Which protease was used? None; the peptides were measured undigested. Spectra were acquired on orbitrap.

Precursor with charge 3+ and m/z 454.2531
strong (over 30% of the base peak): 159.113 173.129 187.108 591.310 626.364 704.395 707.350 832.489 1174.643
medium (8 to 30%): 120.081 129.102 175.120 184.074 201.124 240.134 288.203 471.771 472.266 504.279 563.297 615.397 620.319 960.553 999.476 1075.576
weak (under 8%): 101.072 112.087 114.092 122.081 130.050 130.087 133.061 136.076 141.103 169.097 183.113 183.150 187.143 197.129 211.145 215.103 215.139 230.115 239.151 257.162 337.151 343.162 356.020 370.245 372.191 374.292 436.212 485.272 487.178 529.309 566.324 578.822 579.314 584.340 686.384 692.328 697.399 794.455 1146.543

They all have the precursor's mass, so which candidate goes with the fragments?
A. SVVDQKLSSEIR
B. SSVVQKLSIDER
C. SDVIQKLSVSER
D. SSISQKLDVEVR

A, i.e. SVVDQKLSSEIR. A count of matched b and y ions gives 10 for A, 1 for B, 1 for C and 1 for D.

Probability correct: 99%
Peak labels:
159.11 a(2)
704.40 y(6)
591.31 y(5)
1174.64 y(10)
173.13 LS-CO internal
832.49 y(7)
187.11 b(2)
1075.58 y(9)
472.27 y(8)-NH3^2
288.20 y(2)
471.77 y(8)-H2O^2
960.55 y(8)
201.12 LS internal
175.12 y(1)
504.28 y(4)
101.07 imm Q
215.10 VD internal
579.31 y(10)-NH3^2
169.10 b(2)-H2O
343.16 VDQ internal
485.27 DQKL internal
578.82 y(10)-H2O^2
257.16 QK internal
686.38 y(6)-H2O
183.11 LS-H2O internal
372.19 DQK internal
112.09 imm R-NH3
370.25 QKL internal